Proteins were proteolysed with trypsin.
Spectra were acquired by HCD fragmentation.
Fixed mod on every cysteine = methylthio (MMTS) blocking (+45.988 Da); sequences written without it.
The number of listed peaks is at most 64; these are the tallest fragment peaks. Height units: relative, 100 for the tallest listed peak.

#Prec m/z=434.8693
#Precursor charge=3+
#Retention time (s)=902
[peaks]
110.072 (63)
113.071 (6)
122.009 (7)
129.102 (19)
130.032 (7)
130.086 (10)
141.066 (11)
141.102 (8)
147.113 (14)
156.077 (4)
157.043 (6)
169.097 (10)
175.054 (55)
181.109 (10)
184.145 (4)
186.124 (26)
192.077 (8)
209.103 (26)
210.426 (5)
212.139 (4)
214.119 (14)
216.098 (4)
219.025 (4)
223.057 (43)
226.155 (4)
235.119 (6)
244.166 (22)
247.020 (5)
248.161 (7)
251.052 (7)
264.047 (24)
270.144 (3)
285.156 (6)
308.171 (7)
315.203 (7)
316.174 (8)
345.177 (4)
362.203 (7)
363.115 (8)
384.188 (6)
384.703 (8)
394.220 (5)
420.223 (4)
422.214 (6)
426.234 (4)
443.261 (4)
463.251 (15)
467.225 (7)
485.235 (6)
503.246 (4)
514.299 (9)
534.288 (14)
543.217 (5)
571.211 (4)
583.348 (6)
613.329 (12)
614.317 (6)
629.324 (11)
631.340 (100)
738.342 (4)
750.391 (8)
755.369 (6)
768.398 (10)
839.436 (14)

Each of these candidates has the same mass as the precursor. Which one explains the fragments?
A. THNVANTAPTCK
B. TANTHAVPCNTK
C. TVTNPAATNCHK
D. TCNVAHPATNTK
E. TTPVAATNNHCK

D
How many b and y ions match? 2 for A, 3 for B, 1 for C, 12 for D and 1 for E.

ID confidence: 99%
Explained peaks: 110.072 immonium H, 129.102 y1-H2O, 130.086 y1-NH3, 141.102 internal PA-CO, 147.113 y1, 169.097 internal PA, 181.109 internal AH-CO, 186.124 internal NV-CO, 209.103 internal AH, 214.119 internal NV, 216.098 internal TN, 223.057 a2, 235.119 internal HP, 248.161 y2, 251.052 b2, 264.047 internal CN, 270.144 internal PAT, 285.156 internal NVA, 308.171 internal VAH, 316.174 y6(2+), 345.177 y3-NH3, 362.203 y3, 363.115 internal CNV, 384.188 internal PATN, 384.703 y7(2+), 420.223 y8(2+), 422.214 internal NVAH, 463.251 y4, 485.235 internal PATNT, 534.288 y5, 613.329 y6-H2O, 614.317 y6-NH3, 631.340 y6, 750.391 y7-H2O, 768.398 y7, 839.436 y8